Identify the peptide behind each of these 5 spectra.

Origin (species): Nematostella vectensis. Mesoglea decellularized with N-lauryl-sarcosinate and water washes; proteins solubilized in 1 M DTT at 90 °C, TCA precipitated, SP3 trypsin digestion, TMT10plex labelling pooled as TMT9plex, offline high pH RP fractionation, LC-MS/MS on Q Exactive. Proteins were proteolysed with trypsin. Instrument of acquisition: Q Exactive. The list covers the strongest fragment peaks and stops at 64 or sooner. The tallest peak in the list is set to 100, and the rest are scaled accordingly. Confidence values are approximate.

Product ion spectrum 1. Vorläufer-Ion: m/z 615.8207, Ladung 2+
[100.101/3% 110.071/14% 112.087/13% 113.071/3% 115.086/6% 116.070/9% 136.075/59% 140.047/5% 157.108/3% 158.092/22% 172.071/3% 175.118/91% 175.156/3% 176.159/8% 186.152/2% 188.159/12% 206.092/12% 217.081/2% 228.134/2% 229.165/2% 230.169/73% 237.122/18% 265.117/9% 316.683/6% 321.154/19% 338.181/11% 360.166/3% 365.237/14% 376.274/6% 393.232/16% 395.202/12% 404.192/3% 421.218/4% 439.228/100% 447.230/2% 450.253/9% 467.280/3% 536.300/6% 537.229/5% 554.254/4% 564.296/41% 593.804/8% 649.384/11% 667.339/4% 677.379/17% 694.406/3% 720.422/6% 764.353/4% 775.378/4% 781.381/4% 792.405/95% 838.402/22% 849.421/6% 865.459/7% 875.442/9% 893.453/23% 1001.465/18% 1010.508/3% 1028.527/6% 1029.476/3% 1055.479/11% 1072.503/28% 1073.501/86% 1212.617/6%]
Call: [TMT6plex]-YGNLDTYR
How sure: 99%
Other possibilities: none in contention
PTMs: a TMT 6/10/11-plex tag on the N-terminus | Chemical formula: C52[13C]4H84N13[15N]O17 | Precursor neutral mass: 1229.627 Da | Residues whose order the peaks leave open: none
Assignments:
[100.101/3%(unknown) 110.071/14%(unknown) 112.087/13%(immonium R-NH3) 113.071/3%(unknown) 115.086/6%(unknown) 116.070/9%(unknown) 136.075/59%(immonium Y) 140.047/5%(unknown) 157.108/3%(y_1-H2O) 158.092/22%(y_1-NH3) 172.071/3%(internal GN) 175.118/91%(y_1) 175.156/3%(unknown) 176.159/8%(unknown) 186.152/2%(unknown) 188.159/12%(unknown) 206.092/12%(unknown) 217.081/2%(internal DT) 228.134/2%(internal NL) 229.165/2%(unknown) 230.169/73%(whole tag) 237.122/18%(internal TY-CO) 265.117/9%(internal TY) 316.683/6%(unknown) 321.154/19%(y_2-NH3) 338.181/11%(y_2) 360.166/3%(unknown) 365.237/14%(a_1) 376.274/6%(unknown) 393.232/16%(b_1) 395.202/12%(unknown) 404.192/3%(unknown) 421.218/4%(y_3-H2O) 439.228/100%(y_3) 447.230/2%(unknown) 450.253/9%(b_2) 467.280/3%(unknown) 536.300/6%(a_3) 537.229/5%(y_4-NH3) 554.254/4%(y_4) 564.296/41%(b_3) 593.804/8%(unknown) 649.384/11%(a_4) 667.339/4%(y_5) 677.379/17%(b_4) 694.406/3%(unknown) 720.422/6%(unknown) 764.353/4%(y_6-NH3) 775.378/4%(b_5-NH3) 781.381/4%(y_6) 792.405/95%(b_5) 838.402/22%(y_7) 849.421/6%(unknown) 865.459/7%(a_6) 875.442/9%(b_6-H2O) 893.453/23%(b_6) 1001.465/18%(unknown) 1010.508/3%(unknown) 1028.527/6%(unknown) 1029.476/3%(unknown) 1055.479/11%(unknown) 1072.503/28%(unknown) 1073.501/86%(unknown) 1212.617/6%(unknown)]

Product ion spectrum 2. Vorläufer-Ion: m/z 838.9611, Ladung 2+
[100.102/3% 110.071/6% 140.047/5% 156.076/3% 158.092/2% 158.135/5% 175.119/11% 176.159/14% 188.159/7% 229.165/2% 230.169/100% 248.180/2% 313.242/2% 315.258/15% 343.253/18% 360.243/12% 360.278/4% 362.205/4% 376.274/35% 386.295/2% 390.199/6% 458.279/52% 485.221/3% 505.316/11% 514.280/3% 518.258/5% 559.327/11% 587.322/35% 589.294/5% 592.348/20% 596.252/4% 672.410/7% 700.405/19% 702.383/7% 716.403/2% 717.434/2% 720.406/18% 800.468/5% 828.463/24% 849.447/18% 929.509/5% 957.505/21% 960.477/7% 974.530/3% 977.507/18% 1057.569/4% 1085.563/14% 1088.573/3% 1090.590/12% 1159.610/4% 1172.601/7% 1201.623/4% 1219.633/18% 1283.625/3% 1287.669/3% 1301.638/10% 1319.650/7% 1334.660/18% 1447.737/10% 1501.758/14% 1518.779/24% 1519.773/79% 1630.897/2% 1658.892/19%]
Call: [TMT6plex]-LDELQEQSEK[TMT6plex]
How sure: 99%
Other possibilities: none in contention
PTMs: a TMT 6/10/11-plex tag on the N-terminus and a TMT 6/10/11-plex tag on K10 | Chemical formula: C66[13C]8H123N15[15N]2O26 | Precursor neutral mass: 1675.908 Da | Residues whose order the peaks leave open: none
Assignments:
[100.102/3%(unknown) 110.071/6%(unknown) 140.047/5%(unknown) 156.076/3%(unknown) 158.092/2%(unknown) 158.135/5%(unknown) 175.119/11%(unknown) 176.159/14%(unknown) 188.159/7%(unknown) 229.165/2%(unknown) 230.169/100%(whole tag) 248.180/2%(unknown) 313.242/2%(unknown) 315.258/15%(a_1) 343.253/18%(b_1) 360.243/12%(unknown) 360.278/4%(unknown) 362.205/4%(unknown) 376.274/35%(y_1) 386.295/2%(unknown) 390.199/6%(unknown) 458.279/52%(b_2) 485.221/3%(unknown) 505.316/11%(y_2) 514.280/3%(unknown) 518.258/5%(unknown) 559.327/11%(a_3) 587.322/35%(b_3) 589.294/5%(unknown) 592.348/20%(y_3) 596.252/4%(unknown) 672.410/7%(a_4) 700.405/19%(b_4) 702.383/7%(unknown) 716.403/2%(unknown) 717.434/2%(unknown) 720.406/18%(y_4) 800.468/5%(a_5) 828.463/24%(b_5) 849.447/18%(y_5) 929.509/5%(a_6) 957.505/21%(b_6) 960.477/7%(y_6-NH3) 974.530/3%(unknown) 977.507/18%(y_6) 1057.569/4%(a_7) 1085.563/14%(b_7) 1088.573/3%(unknown) 1090.590/12%(y_7) 1159.610/4%(unknown) 1172.601/7%(b_8) 1201.623/4%(y_8-H2O) 1219.633/18%(y_8) 1283.625/3%(b_9-H2O) 1287.669/3%(unknown) 1301.638/10%(b_9) 1319.650/7%(unknown) 1334.660/18%(y_9) 1447.737/10%(unknown) 1501.758/14%(unknown) 1518.779/24%(unknown) 1519.773/79%(unknown) 1630.897/2%(unknown) 1658.892/19%(unknown)]

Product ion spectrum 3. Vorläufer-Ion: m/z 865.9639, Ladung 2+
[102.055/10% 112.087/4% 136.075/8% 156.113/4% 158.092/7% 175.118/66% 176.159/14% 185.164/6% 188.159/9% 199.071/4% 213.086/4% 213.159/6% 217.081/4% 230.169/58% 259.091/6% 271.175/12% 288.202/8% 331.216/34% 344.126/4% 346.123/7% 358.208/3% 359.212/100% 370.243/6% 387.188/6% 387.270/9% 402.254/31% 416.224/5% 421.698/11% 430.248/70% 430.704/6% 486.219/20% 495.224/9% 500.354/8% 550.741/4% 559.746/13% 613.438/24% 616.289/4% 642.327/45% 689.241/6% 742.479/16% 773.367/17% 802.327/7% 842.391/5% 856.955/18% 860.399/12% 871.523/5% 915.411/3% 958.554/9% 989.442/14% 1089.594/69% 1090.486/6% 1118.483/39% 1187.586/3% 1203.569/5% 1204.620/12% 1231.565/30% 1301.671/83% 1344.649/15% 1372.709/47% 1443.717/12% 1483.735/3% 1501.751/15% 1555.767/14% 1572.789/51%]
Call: [TMT6plex]-EAPDMSEELIVLR
How sure: 99%
Other possibilities: none in contention
PTMs: a TMT 6/10/11-plex tag on the N-terminus | Chemical formula: C72[13C]4H128N17[15N]O25S | Precursor neutral mass: 1729.913 Da | Residues whose order the peaks leave open: none
Assignments:
[102.055/10%(immonium E) 112.087/4%(immonium R-NH3) 136.075/8%(unknown) 156.113/4%(unknown) 158.092/7%(y_1-NH3) 175.118/66%(y_1) 176.159/14%(unknown) 185.164/6%(internal IV-CO) 188.159/9%(unknown) 199.071/4%(internal SE-H2O) 213.086/4%(internal PD) 213.159/6%(internal IV) 217.081/4%(internal SE) 230.169/58%(whole tag) 259.091/6%(internal EE) 271.175/12%(y_2-NH3) 288.202/8%(y_2) 331.216/34%(a_1) 344.126/4%(internal PDM) 346.123/7%(internal SEE) 358.208/3%(unknown) 359.212/100%(b_1) 370.243/6%(y_3-NH3) 387.188/6%(unknown) 387.270/9%(y_3) 402.254/31%(a_2) 416.224/5%(unknown) 421.698/11%(unknown) 430.248/70%(b_2) 430.704/6%(unknown) 486.219/20%(unknown) 495.224/9%(unknown) 500.354/8%(y_4) 550.741/4%(unknown) 559.746/13%(unknown) 613.438/24%(y_5) 616.289/4%(unknown) 642.327/45%(b_4) 689.241/6%(internal PDMSEE) 742.479/16%(y_6) 773.367/17%(b_5) 802.327/7%(unknown) 842.391/5%(b_6-H2O) 856.955/18%(prec-H2O 2+) 860.399/12%(b_6) 871.523/5%(y_7) 915.411/3%(unknown) 958.554/9%(y_8) 989.442/14%(b_7) 1089.594/69%(y_9) 1090.486/6%(a_8) 1118.483/39%(b_8) 1187.586/3%(y_10-NH3) 1203.569/5%(a_9) 1204.620/12%(y_10) 1231.565/30%(b_9) 1301.671/83%(y_11) 1344.649/15%(b_10) 1372.709/47%(y_12) 1443.717/12%(b_11) 1483.735/3%(unknown) 1501.751/15%(unknown) 1555.767/14%(unknown) 1572.789/51%(unknown)]

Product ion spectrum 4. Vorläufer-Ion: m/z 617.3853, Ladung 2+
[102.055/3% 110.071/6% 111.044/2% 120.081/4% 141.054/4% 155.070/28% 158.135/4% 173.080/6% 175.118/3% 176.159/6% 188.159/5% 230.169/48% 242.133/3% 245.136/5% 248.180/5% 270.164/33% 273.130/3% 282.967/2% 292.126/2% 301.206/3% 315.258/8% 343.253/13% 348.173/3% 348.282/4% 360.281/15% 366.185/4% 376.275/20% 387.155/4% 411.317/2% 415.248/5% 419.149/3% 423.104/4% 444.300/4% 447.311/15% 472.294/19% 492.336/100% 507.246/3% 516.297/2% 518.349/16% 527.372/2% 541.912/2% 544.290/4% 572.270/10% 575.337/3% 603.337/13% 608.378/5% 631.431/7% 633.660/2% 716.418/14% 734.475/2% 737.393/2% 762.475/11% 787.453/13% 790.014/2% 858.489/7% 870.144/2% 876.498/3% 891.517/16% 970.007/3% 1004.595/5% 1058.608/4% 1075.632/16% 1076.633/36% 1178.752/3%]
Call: [TMT6plex]-LEMLAAK[TMT6plex]
How sure: 99%
Other possibilities: none in contention
PTMs: a TMT 6/10/11-plex tag on the N-terminus and a TMT 6/10/11-plex tag on K7 | Chemical formula: C50[13C]8H102N10[15N]2O14S | Precursor neutral mass: 1232.756 Da | Residues whose order the peaks leave open: none
Assignments:
[102.055/3%(immonium E) 110.071/6%(unknown) 111.044/2%(unknown) 120.081/4%(unknown) 141.054/4%(unknown) 155.070/28%(unknown) 158.135/4%(unknown) 173.080/6%(unknown) 175.118/3%(unknown) 176.159/6%(unknown) 188.159/5%(unknown) 230.169/48%(whole tag) 242.133/3%(unknown) 245.136/5%(unknown) 248.180/5%(unknown) 270.164/33%(unknown) 273.130/3%(unknown) 282.967/2%(unknown) 292.126/2%(unknown) 301.206/3%(unknown) 315.258/8%(a_1) 343.253/13%(b_1) 348.173/3%(unknown) 348.282/4%(unknown) 360.281/15%(unknown) 366.185/4%(unknown) 376.275/20%(y_1) 387.155/4%(unknown) 411.317/2%(unknown) 415.248/5%(unknown) 419.149/3%(unknown) 423.104/4%(unknown) 444.300/4%(a_2) 447.311/15%(y_2) 472.294/19%(b_2) 492.336/100%(unknown) 507.246/3%(unknown) 516.297/2%(unknown) 518.349/16%(y_3) 527.372/2%(unknown) 541.912/2%(unknown) 544.290/4%(unknown) 572.270/10%(unknown) 575.337/3%(a_3) 603.337/13%(b_3) 608.378/5%(prec-H2O 2+) 631.431/7%(y_4) 633.660/2%(unknown) 716.418/14%(b_4) 734.475/2%(unknown) 737.393/2%(unknown) 762.475/11%(y_5) 787.453/13%(b_5) 790.014/2%(unknown) 858.489/7%(b_6) 870.144/2%(unknown) 876.498/3%(unknown) 891.517/16%(y_6) 970.007/3%(unknown) 1004.595/5%(unknown) 1058.608/4%(unknown) 1075.632/16%(unknown) 1076.633/36%(unknown) 1178.752/3%(unknown)]

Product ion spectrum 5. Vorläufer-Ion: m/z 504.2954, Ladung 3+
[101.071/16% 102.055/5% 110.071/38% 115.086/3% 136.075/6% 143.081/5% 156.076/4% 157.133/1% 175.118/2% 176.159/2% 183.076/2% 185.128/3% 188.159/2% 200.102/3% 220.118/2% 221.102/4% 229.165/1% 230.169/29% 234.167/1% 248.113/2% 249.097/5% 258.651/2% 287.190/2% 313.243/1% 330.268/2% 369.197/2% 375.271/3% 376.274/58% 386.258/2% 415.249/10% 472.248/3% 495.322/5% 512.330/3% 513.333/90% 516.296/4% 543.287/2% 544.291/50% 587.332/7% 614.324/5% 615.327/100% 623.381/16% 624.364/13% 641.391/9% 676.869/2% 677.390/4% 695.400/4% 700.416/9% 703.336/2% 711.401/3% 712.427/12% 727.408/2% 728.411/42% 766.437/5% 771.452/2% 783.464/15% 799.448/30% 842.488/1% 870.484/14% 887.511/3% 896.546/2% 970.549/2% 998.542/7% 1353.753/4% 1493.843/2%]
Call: [TMT6plex]-GQEAIAAQHK[TMT6plex]
How sure: 99%
Other possibilities: none in contention
PTMs: a TMT 6/10/11-plex tag on the N-terminus and a TMT 6/10/11-plex tag on K10 | Chemical formula: C60[13C]8H113N17[15N]2O19 | Precursor neutral mass: 1509.864 Da | Residues whose order the peaks leave open: none
Assignments:
[101.071/16%(immonium Q) 102.055/5%(immonium E) 110.071/38%(immonium H) 115.086/3%(internal AA-CO) 136.075/6%(unknown) 143.081/5%(internal AA) 156.076/4%(unknown) 157.133/1%(internal AI-CO) 175.118/2%(unknown) 176.159/2%(unknown) 183.076/2%(unknown) 185.128/3%(internal AI) 188.159/2%(unknown) 200.102/3%(internal AQ) 220.118/2%(unknown) 221.102/4%(unknown) 229.165/1%(unknown) 230.169/29%(whole tag) 234.167/1%(unknown) 248.113/2%(unknown) 249.097/5%(unknown) 258.651/2%(unknown) 287.190/2%(b_1) 313.243/1%(unknown) 330.268/2%(unknown) 369.197/2%(unknown) 375.271/3%(unknown) 376.274/58%(y_1) 386.258/2%(unknown) 415.249/10%(b_2) 472.248/3%(unknown) 495.322/5%(y_2-H2O) 512.330/3%(unknown) 513.333/90%(y_2) 516.296/4%(a_3) 543.287/2%(unknown) 544.291/50%(b_3) 587.332/7%(a_4) 614.324/5%(unknown) 615.327/100%(b_4) 623.381/16%(y_3-H2O) 624.364/13%(y_3-NH3) 641.391/9%(y_3) 676.869/2%(unknown) 677.390/4%(unknown) 695.400/4%(y_4-NH3) 700.416/9%(a_5) 703.336/2%(unknown) 711.401/3%(unknown) 712.427/12%(y_4) 727.408/2%(unknown) 728.411/42%(b_5) 766.437/5%(y_5-NH3) 771.452/2%(a_6) 783.464/15%(y_5) 799.448/30%(b_6) 842.488/1%(a_7) 870.484/14%(b_7) 887.511/3%(unknown) 896.546/2%(y_6) 970.549/2%(a_8) 998.542/7%(b_8) 1353.753/4%(unknown) 1493.843/2%(unknown)]